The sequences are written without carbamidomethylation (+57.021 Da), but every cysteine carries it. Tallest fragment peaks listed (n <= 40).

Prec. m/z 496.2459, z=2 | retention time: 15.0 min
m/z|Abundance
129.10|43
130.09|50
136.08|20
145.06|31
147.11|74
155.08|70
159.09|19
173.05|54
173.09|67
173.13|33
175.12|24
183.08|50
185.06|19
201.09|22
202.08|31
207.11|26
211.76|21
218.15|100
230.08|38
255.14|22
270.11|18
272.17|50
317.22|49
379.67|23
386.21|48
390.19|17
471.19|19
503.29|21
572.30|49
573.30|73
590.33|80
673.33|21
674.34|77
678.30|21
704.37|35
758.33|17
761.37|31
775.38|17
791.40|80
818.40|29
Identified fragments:
147.11,y1
218.15,y2
317.22,y3
503.29,y4
590.33,y5
704.37,y6
791.40,y7
201.09,b2
129.10,y1-18
130.09,y1-17
183.08,b2-18
270.11,b3-18
471.19,b5-18
173.09,a2
202.08,internal SN
159.09,immonium W
Peptide candidates:
  EASNSWVAK - confident
Mods: none
Residues whose order the peaks leave open: E1-A2

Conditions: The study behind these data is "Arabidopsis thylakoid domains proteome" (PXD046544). Species: Arabidopsis thaliana. The study maps the protein composition of thylakoid membrane domains (grana, grana margins or connecting domain, curvature, stroma lamellae) in Arabidopsis. Thylakoids were fractionated by digitonin solubilisation and differential centrifugation, and fractions were analysed by shotgun proteomics. The two runs here are a grana and a stroma lamellae fraction. Sample conditions: strain: Col-0; genotype: wild type; material: thylakoid stroma lamellae fraction. Protease: trypsin. The spectra come from Q Exactive, and fragmentation was by HCD.